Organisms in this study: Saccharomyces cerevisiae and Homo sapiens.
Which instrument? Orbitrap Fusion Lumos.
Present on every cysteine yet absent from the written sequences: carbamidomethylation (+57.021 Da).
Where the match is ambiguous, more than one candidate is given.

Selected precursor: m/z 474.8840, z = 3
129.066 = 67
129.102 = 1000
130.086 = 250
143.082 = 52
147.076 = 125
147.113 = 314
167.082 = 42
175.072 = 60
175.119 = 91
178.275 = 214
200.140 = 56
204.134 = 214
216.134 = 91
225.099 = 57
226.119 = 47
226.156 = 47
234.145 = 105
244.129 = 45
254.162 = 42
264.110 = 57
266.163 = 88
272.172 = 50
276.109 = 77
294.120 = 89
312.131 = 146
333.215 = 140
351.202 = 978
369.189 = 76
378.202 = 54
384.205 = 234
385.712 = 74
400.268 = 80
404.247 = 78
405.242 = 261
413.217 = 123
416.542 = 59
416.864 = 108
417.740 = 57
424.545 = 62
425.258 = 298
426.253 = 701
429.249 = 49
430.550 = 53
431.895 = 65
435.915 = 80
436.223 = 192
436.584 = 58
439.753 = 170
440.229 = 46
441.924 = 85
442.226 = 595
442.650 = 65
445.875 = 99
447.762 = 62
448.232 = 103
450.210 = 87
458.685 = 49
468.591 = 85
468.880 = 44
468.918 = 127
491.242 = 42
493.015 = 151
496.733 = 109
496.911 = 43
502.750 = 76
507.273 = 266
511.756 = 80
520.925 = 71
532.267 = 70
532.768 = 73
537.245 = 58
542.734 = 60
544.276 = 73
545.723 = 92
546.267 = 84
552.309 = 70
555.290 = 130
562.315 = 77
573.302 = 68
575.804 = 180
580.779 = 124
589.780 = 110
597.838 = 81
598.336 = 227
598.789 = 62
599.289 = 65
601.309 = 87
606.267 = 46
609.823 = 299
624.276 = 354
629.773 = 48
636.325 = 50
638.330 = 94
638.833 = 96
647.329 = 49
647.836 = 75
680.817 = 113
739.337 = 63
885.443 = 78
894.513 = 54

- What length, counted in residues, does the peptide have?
  The peptide is 12 residues long.

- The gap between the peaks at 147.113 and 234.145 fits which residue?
  With a residue mass of 87.032, serine (S) matches the gap of 87.032.

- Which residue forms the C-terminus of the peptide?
  K, lysine.

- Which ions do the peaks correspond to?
  147.113 y1 +K | 234.145 y2 +S | 333.215 y3 +V | 351.202 y6++ +PRD | 416.864 y10+++ | 445.875 y11+++ +S | 175.072 b2 +SS | 312.131 b3 +H | 440.229 b4 +K | 545.723 b9++ | 129.102 y1-H2O | 130.086 y1-NH3 | 216.134 y2-H2O | 385.712 y7-H3PO4++ | 885.443 y8-H3PO4 | 507.273 y9-H3PO4++ | 575.804 y10-H3PO4++ | 294.120 b3-H2O | 537.245 b5-H2O | 624.276 b6-H3PO4 | 496.733 b9-H3PO4++ | 546.267 b10-H3PO4++ | 589.780 b11-H3PO4++ | 629.773 b11-H2O++ | 147.076 a2 | 442.226 precursor-H3PO4+++ | 468.880 precursor-H2O+++ | 369.189 internal PRD | 555.290 internal PRDVS

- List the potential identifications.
  SSHKDS[Phospho]PRDVSK
Confidence in the match: 0.99